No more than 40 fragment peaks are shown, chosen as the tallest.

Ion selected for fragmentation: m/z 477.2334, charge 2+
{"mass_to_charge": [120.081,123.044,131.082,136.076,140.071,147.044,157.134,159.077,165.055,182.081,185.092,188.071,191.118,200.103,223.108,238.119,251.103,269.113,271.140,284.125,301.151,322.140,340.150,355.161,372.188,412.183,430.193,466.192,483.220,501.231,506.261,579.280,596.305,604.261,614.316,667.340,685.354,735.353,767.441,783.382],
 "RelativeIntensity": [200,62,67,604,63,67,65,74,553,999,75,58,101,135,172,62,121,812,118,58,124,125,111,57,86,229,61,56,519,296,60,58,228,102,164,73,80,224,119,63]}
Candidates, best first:
- ETAQAIASY: 0.99
Modified residues: none; Molecular formula: C41H64N10O16; Bonds covered: 5 of 8; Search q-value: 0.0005; Taxon: Homo sapiens; Measured neutral mass: 952.452 Da; Order taken from the database: E1-Q4
Fragment annotation: 131.082: internal AS-CO, 136.076: imm Y, 159.077: internal AS, 182.081: y1, 200.103: internal AQ, 251.103: y2-H2O, 269.113: y2, 271.140: internal AQA, 284.125: b3-H2O, 301.151: internal TAQ, 322.140: y3-H2O, 340.150: y3, 372.188: internal TAQA, 412.183: b4-H2O, 430.193: b4, 483.220: b5-H2O, 501.231: b5, 506.261: y5-H2O, 596.305: b6-H2O, 614.316: b6, 667.340: b7-H2O, 685.354: b7

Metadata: Taxonomy: Homo sapiens. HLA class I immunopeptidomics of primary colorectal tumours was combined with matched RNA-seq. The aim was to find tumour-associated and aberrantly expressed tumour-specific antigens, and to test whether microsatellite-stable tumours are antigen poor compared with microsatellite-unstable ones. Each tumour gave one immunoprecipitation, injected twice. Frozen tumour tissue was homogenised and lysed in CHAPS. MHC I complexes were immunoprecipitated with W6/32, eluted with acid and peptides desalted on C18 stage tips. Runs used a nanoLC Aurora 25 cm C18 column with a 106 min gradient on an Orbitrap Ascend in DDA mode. Recorded for this sample: material: primary tumor tissue (colon); clinical group: colorectal adenocarcinoma; extract: HLA class I peptides (W6/32 immunoprecipitation). The peptides went into the measurement without being digested by a protease. Instrument for these spectra: Orbitrap Ascend.